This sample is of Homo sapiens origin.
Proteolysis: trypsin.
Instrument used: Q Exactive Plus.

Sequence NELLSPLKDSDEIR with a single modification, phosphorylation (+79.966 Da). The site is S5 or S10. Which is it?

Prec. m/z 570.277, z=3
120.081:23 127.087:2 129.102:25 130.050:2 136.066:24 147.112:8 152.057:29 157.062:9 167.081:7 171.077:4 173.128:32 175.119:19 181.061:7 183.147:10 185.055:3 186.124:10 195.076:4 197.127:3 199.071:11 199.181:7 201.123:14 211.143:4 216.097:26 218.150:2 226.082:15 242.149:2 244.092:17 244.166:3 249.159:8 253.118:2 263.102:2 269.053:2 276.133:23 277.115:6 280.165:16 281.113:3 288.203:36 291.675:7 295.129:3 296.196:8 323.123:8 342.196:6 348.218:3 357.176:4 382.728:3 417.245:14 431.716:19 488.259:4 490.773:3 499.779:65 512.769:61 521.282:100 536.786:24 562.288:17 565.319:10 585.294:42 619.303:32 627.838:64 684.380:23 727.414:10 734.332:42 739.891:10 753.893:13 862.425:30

site: S5 | peptide: NELLS[Phospho]PLKDSDEIR. y5+ at 619.303, y6+ at 734.332 and y7+ at 862.425 can be matched with the modification on S5, but not with it on S10.

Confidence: near certain, 99%
Peaks accounted for: 175.119: y1+ | 216.097: a2+ | 226.082: b2-H2O+ | 244.092: b2+ | 288.203: y2+ | 357.176: b3+ | 417.245: y3+ | 431.716: y7++ | 536.786: y9++ | 619.303: y5+ | 627.838: y11-H3PO4++ | 684.380: y12-H3PO4++ | 734.332: y6+ | 862.425: y7+